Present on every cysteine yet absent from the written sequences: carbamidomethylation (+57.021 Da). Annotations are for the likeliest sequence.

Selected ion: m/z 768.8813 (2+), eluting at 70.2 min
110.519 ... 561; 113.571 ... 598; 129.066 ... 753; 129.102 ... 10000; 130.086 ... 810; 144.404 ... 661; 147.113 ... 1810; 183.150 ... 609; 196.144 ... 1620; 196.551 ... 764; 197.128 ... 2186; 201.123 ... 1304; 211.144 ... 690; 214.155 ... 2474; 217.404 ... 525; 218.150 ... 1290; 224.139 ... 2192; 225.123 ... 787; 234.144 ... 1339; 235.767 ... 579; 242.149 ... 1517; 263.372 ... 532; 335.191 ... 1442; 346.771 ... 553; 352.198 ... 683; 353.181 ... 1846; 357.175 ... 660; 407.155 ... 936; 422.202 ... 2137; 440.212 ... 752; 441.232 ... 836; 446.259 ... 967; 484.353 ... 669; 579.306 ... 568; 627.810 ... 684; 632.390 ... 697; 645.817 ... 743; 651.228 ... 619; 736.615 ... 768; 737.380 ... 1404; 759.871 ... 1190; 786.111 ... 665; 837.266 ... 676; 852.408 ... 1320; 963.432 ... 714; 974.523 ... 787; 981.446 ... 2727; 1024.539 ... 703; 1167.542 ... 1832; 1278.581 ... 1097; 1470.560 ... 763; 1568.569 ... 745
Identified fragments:
m/z 147.113: y1
m/z 218.150: y2
m/z 446.259: y4
m/z 737.380: y6
m/z 852.408: y7
m/z 981.446: y8
m/z 1167.542: y10
m/z 242.149: b2
m/z 963.432: b8
m/z 129.102: y1-H2O
m/z 130.086: y1-NH3
m/z 201.123: y2-NH3
m/z 1278.581: y11-NH3
m/z 224.139: b2-H2O
m/z 225.123: b2-NH3
m/z 352.198: b3-H2O
m/z 353.181: b3-NH3
m/z 440.212: b4-NH3
m/z 214.155: a2
m/z 759.871: parent-H2O++
m/z 357.175: int. QDL
m/z 407.155: int. DYQ
Match: QLQSVEDYQDLAK
Probability: 0.99
Elemental formula: C66H105N17O25
Calculated monoisotopic mass: 1535.7468 Da
Error: +0.8 ppm
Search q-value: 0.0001
Source protein: Hexose-6-phosphate dehydrogenase/glucose 1-dehydrogenase (H6PD, A0A671WC99)
Residues whose order the peaks leave open: Q1-L2, S4-V5, D10-L11

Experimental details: In terms of species, the sample is from Sparus aurata. Sample conditions: material: liver; trial: overcrowding; time: 54 days. Proteins were subjected to digestion with trypsin. The measurements were made on Q Exactive.